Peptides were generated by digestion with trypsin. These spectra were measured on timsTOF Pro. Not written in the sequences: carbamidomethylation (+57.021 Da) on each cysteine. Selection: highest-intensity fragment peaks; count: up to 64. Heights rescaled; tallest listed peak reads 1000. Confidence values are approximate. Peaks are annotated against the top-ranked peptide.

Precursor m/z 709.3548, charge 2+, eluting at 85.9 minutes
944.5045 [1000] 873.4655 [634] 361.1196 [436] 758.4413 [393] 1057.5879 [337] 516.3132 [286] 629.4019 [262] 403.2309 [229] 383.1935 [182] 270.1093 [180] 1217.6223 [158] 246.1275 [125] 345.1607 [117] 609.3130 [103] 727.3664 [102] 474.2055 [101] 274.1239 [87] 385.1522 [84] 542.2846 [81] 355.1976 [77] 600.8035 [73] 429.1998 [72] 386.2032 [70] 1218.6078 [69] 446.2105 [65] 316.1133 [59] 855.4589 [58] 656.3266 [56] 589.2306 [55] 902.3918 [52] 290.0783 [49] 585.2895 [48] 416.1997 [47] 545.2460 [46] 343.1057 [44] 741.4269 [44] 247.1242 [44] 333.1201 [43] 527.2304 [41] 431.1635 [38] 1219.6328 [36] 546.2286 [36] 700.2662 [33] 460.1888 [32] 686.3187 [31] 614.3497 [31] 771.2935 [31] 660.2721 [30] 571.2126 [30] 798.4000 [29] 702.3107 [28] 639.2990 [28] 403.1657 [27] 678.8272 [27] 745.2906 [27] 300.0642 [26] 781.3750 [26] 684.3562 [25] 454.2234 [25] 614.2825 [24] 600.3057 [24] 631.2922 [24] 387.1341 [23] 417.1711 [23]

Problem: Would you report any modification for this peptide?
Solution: No modifications to list.

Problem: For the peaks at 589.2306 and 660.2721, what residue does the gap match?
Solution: Difference 71.0415, in line with alanine (A) (residue mass 71.0371).

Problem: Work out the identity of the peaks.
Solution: 403.2309 [y3 +DIR]; 516.3132 [y4 +I]; 629.4019 [y5 +I]; 758.4413 [y6 +E]; 944.5045 [y8 +DA]; 474.2055 [b5]; 589.2306 [b6 +D]; 660.2721 [b7 +A]; 902.3918 [b9 +EI]; 386.2032 [y3-NH3]; 741.4269 [y6-NH3]; 571.2126 [b6-H2O]; 771.2935 [b8-H2O]; 446.2105 [a5]; 316.1133 [DAE internal]; 429.1998 [DAEI internal]

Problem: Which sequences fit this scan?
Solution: SMAPSDAEIIDIR
Confidence: 99%

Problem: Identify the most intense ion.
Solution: m/z 944.5045 is y8: the last 8 residues (DAEIIDIR), charge 1+.

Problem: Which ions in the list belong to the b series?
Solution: b5, b6, b7 and b9.